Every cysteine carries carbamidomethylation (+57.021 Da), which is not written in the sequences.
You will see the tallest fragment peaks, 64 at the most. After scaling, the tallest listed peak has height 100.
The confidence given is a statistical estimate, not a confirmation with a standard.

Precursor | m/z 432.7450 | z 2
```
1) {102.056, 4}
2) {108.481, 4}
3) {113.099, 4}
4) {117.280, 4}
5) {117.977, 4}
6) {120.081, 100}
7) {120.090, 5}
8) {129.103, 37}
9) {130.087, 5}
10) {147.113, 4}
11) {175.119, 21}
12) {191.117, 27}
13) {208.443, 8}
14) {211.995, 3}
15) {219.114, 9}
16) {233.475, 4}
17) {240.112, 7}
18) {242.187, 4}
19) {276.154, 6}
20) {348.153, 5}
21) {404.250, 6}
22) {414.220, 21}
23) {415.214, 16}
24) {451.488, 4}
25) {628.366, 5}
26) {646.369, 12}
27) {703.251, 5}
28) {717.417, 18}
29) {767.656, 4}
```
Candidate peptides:
* FAELKEK (confidence 99%)
Modifications: none | Molecular formula: C40H65N9O12 | Theoretical neutral mass: 863.4753 Da | Bond coverage: 6 of 6 | Measured neutral mass: 863.475 Da | Order not shown by the fragments: none
Matched peaks: E immonium at 102.056 | F immonium at 120.081 | y1-18 at 129.103 | y1-17 at 130.087 | y1 at 147.113 | a2 at 191.117 | b2 at 219.114 | int. LK at 242.187 | y2 at 276.154 | b3 at 348.153 | y3 at 404.250 | y5-18 at 628.366 | y5 at 646.369 | y6 at 717.417

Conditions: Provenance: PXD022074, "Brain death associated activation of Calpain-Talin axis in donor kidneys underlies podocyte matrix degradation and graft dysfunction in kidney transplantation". This one is from Homo sapiens. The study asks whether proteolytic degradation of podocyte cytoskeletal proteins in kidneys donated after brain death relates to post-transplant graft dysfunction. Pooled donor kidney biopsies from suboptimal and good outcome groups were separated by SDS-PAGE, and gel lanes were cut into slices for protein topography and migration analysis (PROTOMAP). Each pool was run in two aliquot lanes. Sample conditions: run type: fraction series; material: kidney cortex biopsy, pooled; fraction: gel slice 14. Digestion enzyme: trypsin. Acquired on Q Exactive HF.